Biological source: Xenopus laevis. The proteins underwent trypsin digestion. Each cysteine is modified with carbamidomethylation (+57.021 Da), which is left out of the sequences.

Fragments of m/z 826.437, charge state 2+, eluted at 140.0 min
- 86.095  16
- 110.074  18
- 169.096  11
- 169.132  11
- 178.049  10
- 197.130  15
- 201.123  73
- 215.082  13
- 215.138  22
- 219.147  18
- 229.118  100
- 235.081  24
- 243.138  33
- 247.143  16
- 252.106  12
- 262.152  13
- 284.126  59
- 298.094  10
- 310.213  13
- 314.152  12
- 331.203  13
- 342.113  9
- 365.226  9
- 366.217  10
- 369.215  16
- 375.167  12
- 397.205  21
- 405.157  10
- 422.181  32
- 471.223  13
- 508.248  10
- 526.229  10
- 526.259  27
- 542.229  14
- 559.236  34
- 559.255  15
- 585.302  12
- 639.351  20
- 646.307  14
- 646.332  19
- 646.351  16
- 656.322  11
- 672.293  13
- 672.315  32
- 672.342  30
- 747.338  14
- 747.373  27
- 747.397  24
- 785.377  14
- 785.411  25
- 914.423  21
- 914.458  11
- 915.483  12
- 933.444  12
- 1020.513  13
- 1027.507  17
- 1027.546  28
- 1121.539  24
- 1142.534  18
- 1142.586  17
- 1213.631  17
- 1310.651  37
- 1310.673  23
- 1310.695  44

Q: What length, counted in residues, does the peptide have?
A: The peptide has 14 residues.

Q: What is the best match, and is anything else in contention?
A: VELPADLEILHCSR
Probability correct: 0.99
Next best: none found

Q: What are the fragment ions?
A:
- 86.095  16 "immonium L/I"
- 110.074  18 "immonium H"
- 169.096  11 "?"
- 169.132  11 "?"
- 178.049  10 "?"
- 197.130  15 "?"
- 201.123  73 "a2"
- 215.082  13 "?"
- 215.138  22 "?"
- 219.147  18 "?"
- 229.118  100 "b2"
- 235.081  24 "?"
- 243.138  33 "?"
- 247.143  16 "?"
- 252.106  12 "?"
- 262.152  13 "y2"
- 284.126  59 "internal PAD"
- 298.094  10 "?"
- 310.213  13 "?"
- 314.152  12 "?"
- 331.203  13 "?"
- 342.113  9 "?"
- 365.226  9 "?"
- 366.217  10 "?"
- 369.215  16 "?"
- 375.167  12 "?"
- 397.205  21 "internal LPAD"
- 405.157  10 "y3-NH3"
- 422.181  32 "y3"
- 471.223  13 "?"
- 508.248  10 "?"
- 526.229  10 "?"
- 526.259  27 "internal PADLE"
- 542.229  14 "y4-NH3"
- 559.236  34 "y4"
- 559.255  15 "?"
- 585.302  12 "?"
- 639.351  20 "?"
- 646.307  14 "?"
- 646.332  19 "?"
- 646.351  16 "?"
- 656.322  11 "?"
- 672.293  13 "?"
- 672.315  32 "y5"
- 672.342  30 "?"
- 747.338  14 "?"
- 747.373  27 "?"
- 747.397  24 "?"
- 785.377  14 "?"
- 785.411  25 "y6"
- 914.423  21 "?"
- 914.458  11 "y7"
- 915.483  12 "?"
- 933.444  12 "?"
- 1020.513  13 "?"
- 1027.507  17 "?"
- 1027.546  28 "y8"
- 1121.539  24 "?"
- 1142.534  18 "?"
- 1142.586  17 "y9"
- 1213.631  17 "y10"
- 1310.651  37 "y11"
- 1310.673  23 "?"
- 1310.695  44 "?"

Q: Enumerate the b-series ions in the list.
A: b2.

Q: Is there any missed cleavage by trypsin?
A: Count: 0.

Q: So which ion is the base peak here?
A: The ion observed at m/z 229.118 is b2. It represents the first 2 residues (VE), charge 1+.